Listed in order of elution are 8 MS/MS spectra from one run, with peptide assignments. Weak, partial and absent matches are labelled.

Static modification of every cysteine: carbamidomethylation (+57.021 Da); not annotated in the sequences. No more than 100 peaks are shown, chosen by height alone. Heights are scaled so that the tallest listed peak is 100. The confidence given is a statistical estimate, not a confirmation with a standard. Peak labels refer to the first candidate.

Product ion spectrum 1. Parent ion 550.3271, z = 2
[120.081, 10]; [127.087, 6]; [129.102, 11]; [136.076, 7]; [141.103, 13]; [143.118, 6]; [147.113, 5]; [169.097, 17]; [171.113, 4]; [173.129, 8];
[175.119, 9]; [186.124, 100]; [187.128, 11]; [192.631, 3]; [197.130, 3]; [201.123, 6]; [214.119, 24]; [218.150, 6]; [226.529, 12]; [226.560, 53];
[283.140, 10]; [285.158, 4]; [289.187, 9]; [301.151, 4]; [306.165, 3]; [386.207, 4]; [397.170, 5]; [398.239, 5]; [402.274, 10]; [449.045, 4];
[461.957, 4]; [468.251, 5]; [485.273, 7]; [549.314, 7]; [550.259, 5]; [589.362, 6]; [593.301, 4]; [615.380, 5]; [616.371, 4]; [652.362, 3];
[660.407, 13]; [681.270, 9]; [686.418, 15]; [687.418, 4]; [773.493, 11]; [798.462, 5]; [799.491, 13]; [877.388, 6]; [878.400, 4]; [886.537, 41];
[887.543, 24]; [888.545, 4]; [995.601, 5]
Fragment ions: a2 at 186.12 | y9 at 886.54 | y9 isotope at 887.54 | b2 at 214.12 | y7 at 686.42 | y1-H2O at 129.10 | a2 isotope at 187.13 | b3-H2O at 283.14 | y4 at 402.27 | y3 at 289.19 | b5 at 485.27 | y2 at 218.15 | y2-NH3 at 201.12 | y6 at 615.38 | y1 at 147.11 | internal-LANV at 398.24 | b5-NH3 at 468.25 | y9 2nd isotope at 888.55 | b3 at 301.15 | y7 isotope at 687.42 | internal-ANV at 285.16
Candidate: NVSLANVLAAK [99%]
Precursor error: -0.1 ppm; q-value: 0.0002; Precursor neutral mass: 1098.640 Da

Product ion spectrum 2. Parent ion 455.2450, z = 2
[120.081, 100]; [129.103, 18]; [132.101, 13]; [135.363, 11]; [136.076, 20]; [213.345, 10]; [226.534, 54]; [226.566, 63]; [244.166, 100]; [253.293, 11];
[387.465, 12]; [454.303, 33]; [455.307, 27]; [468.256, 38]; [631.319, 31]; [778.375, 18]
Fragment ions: imm. F at 120.08 | b4 at 468.26 | b5 at 631.32 | imm. Y at 136.08 | b6 at 778.38 | y1 at 132.10
Candidate: RVPDYFL [95%]
Precursor error: -0.2 ppm; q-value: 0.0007; Precursor neutral mass: 908.475 Da

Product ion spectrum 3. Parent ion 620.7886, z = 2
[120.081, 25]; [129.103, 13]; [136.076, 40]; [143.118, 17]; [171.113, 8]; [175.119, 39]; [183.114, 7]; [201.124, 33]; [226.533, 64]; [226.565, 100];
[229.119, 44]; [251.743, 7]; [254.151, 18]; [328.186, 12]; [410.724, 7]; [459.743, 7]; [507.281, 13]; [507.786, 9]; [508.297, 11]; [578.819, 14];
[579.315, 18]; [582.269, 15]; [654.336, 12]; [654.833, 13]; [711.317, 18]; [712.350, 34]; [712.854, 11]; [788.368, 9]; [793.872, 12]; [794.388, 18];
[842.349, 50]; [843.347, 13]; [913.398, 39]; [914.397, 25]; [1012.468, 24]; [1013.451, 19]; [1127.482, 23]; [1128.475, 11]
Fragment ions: y6 at 842.35 | b2 at 229.12 | y7 at 913.40 | y1 at 175.12 | a2 at 201.12 | y7 isotope at 914.40 | imm. F at 120.08 | y8 at 1012.47 | y9 at 1127.48 | y5 at 711.32 | internal-VA-CO at 143.12 | y4 at 582.27 | y6 isotope at 843.35 | b3 at 328.19 | internal-VA at 171.11
Candidate: IDVAMEMFER [99%]
Precursor error: -0.1 ppm; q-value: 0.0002; Precursor neutral mass: 1239.563 Da

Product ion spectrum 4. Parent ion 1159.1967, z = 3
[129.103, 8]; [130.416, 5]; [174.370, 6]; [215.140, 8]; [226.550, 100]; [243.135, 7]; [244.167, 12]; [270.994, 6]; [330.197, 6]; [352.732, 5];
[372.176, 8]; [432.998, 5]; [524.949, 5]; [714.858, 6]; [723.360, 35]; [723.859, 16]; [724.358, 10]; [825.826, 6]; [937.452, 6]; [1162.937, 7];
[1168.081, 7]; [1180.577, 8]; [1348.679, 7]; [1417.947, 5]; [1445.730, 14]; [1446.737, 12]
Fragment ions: y15++ at 723.36 | y15++ isotope at 723.86 | y15 at 1445.73 | y2 at 244.17 | y15 isotope at 1446.74 | y15++ 2nd isotope at 724.36 | y12 at 1180.58 | b3 at 372.18 | a2 at 215.14 | y1-H2O at 129.10 | b2 at 243.14 | y14 at 1348.68 | y15-NH3++ at 714.86 | y9 at 937.45
Candidate: EIEMFGSDFSGFKPEAEEPPAGSVTETSSSTPK [60%]
Precursor neutral mass: 3474.568 Da

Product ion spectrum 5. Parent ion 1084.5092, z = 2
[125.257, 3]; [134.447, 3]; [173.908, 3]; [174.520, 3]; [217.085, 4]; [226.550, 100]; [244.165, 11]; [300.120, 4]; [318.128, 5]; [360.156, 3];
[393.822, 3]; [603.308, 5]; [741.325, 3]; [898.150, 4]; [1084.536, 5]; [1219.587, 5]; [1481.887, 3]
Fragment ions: y2 at 244.17 | y11 at 1219.59 | y5 at 603.31 | b3 at 318.13 | b2 at 217.09 | b3-H2O at 300.12 | internal-PFD at 360.16
Candidate: TDTVSLSNMSAISEEPFDPK [90%]
Precursor error: +2.2 ppm; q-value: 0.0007; Precursor neutral mass: 2167.004 Da

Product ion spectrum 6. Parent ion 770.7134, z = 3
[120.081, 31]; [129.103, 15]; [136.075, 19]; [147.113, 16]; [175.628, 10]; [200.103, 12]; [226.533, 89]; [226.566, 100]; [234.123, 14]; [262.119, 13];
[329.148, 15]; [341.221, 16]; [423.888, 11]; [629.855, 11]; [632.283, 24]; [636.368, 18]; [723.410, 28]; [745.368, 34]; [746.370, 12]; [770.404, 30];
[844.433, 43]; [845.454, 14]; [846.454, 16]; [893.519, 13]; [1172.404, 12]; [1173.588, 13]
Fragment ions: b7 at 844.43 | b6 at 745.37 | imm. F at 120.08 | y7 at 723.41 | b5 at 632.28 | y6 at 636.37 | y1 at 147.11 | y1-H2O at 129.10 | y9 at 893.52 | b6 isotope at 746.37
Candidate: RTDCVLVVDDDEGLSGIFTAK [90%]
Precursor error: -1.1 ppm; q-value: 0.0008; Precursor neutral mass: 2309.118 Da

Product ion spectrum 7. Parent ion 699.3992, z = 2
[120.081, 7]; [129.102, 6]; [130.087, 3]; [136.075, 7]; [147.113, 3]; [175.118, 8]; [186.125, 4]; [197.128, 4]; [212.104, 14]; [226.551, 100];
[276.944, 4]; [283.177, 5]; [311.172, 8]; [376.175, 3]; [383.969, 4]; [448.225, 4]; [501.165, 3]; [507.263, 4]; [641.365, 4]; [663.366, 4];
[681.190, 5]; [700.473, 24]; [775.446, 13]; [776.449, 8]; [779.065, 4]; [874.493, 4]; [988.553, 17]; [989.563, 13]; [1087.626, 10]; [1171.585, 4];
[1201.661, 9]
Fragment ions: y8 at 988.55 | y8 isotope at 989.56 | y6 at 775.45 | y9 at 1087.63 | y10 at 1201.66 | b3 at 311.17 | y1 at 175.12 | y6 isotope at 776.45 | a3 at 283.18 | b2 at 197.13 | b5-NH3 at 507.26 | y3 at 448.23
Candidate: VPNVNVLTIWSR [99%]
Precursor error: +0.8 ppm; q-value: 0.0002; Precursor neutral mass: 1396.784 Da

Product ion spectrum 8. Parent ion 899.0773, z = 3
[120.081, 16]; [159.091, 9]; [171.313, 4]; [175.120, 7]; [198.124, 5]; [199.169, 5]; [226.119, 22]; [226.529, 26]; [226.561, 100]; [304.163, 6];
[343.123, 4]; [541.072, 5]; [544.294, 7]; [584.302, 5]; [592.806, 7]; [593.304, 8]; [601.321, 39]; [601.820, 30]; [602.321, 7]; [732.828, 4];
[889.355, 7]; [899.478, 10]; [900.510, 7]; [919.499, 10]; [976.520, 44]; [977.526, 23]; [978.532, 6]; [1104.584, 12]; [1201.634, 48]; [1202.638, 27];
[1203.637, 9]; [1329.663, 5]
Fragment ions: y11 at 1201.63 | y9 at 976.52 | y11++ at 601.32 | y11++ isotope at 601.82 | y11 isotope at 1202.64 | y9 isotope at 977.53 | internal-PQ at 226.12 | imm. F at 120.08 | y10 at 1104.58 | y8 at 919.50 | y11 2nd isotope at 1203.64 | imm. W at 159.09 | y11-NH3++ isotope at 593.30 | y1 at 175.12 | y11-NH3++ at 592.81 | y11++ 2nd isotope at 602.32 | b7 at 889.36 | y9 2nd isotope at 978.53 | y2 at 304.16 | internal-PQ-CO at 198.12
Candidate: WTGWEDNFAGSDGAPQGGFQALVER [90%]
Precursor error: +0.1 ppm; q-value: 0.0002; Precursor neutral mass: 2694.210 Da

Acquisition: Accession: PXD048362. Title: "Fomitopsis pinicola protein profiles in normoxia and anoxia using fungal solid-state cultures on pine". Origin (species): Fomitopsis pinicola. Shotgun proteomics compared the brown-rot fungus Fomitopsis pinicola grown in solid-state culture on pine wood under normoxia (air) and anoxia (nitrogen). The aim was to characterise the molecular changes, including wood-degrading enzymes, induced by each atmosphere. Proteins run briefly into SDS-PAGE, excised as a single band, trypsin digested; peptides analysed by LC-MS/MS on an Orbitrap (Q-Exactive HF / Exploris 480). Protein cleavage by trypsin. Instrument for these spectra: Orbitrap Exploris 480.